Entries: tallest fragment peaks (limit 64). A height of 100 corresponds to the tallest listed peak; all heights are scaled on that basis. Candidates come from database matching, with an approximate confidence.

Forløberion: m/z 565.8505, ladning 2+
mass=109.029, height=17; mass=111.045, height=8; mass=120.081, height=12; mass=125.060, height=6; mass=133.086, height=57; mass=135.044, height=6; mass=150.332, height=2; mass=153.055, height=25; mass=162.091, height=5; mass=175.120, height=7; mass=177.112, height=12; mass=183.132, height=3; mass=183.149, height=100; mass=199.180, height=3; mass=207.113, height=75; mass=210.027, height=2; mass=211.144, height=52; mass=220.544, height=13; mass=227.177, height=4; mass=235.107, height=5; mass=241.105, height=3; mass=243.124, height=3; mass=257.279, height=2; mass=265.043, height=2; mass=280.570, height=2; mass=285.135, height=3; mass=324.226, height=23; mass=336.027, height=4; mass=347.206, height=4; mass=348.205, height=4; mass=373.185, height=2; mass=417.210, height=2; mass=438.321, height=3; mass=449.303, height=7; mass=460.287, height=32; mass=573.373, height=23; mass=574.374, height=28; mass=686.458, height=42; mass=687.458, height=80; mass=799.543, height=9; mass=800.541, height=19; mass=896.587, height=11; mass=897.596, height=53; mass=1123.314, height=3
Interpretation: SFPILILTAR (0.99)
PTMs: none | Elemental formula: C54H91N13O13 | Theoretical neutral mass: 1129.6859 Da | Mass error: +0.5 ppm | Explained intensity: 31% | Backbone bonds with an ion: 7 of 9
Labelled peaks: y1+ +R 175.120, y3+ +TA 347.206, y4+ +L 460.287, y5+ +I 573.373, y6+ +L 686.458, y7+ +I 799.543, y8+ +P 896.587, b2+ +SF 235.107, a2+ 207.113, internal PIL 324.226, F immonium 120.081

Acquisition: Digestion was done with trypsin. The instrument was Orbitrap Fusion. Fragments with a clear isotope pattern were recalculated as singly charged ions.